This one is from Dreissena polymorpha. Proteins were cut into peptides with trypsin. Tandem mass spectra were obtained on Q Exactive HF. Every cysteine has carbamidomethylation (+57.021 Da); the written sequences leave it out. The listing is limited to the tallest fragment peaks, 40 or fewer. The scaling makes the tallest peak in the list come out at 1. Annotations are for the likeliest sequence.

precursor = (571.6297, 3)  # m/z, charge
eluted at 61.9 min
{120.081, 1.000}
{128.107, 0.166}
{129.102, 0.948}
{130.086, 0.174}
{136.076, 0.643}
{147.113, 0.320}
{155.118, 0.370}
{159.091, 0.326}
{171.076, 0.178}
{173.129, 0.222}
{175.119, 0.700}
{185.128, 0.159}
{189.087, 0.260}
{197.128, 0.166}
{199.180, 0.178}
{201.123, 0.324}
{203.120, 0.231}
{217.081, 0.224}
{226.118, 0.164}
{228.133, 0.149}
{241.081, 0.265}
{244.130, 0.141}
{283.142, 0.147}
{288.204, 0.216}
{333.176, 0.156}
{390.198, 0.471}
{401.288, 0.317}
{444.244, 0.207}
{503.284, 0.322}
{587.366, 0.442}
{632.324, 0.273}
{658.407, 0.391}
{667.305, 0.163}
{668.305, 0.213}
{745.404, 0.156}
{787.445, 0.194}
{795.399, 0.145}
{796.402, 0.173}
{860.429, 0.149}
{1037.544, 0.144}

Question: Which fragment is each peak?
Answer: immonium F 120.08, y1-H2O 129.10, y1-NH3 130.09, immonium Y 136.08, y1 147.11, a2 173.13, b2 201.12, internal IGG 228.13, y3 333.18, y4 390.20, b4 444.24, y5 503.28, y6 632.32, y7 745.40, y8 860.43

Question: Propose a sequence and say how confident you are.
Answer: VTDKVYFDIEIGGEK [99%]

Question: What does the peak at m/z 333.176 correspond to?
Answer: The signal at m/z 333.176 is annotated y3: the last 3 residues (GEK), charge 1+.

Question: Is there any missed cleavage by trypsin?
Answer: Cleavage was missed after K4, for a total of 1.

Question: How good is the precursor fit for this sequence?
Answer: Computed m/z 571.6296, giving +0.2 ppm error.

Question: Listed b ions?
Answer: b2 and b4.